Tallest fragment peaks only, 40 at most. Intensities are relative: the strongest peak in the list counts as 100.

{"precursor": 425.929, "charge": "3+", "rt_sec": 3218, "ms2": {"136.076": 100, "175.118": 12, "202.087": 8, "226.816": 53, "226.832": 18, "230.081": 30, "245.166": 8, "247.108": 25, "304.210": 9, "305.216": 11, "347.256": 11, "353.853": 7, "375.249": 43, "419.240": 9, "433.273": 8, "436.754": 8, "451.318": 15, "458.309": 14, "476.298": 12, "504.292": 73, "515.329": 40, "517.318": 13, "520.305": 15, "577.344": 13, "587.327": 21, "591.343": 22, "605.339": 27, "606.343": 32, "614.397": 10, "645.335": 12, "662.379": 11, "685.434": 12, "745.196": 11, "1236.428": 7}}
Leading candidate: [+304.2071]-QSAAVGGLIR, probability 99%
Modified residues: a TMTpro tag on the N-terminus
Molecular formula: C49[13C]7H99N15[15N]2O16
Explained intensity: 22%
Bond coverage: 7 of 9
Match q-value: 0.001
Order not shown by the fragments: G7-I9
Fragment annotation: 515.329 y5+, 591.343 b3+, 520.305 b2+, 458.309 y4+, 685.434 y7+, 175.118 y1+, 662.379 b4+, 305.216 cleaved tag, 614.397 y6+, 433.273 b1+

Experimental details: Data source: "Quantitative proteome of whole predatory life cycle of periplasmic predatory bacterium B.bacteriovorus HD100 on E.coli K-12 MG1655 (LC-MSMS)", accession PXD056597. The sample was prepared from Bdellovibrio bacteriovorus HD100. Sample conditions: strain: HD100 and K-12 MG1655; material: cell pellet; genotype: wild type; medium: Ca/HEPES buffer. The protease used was trypsin. Source instrument: Orbitrap Fusion Lumos.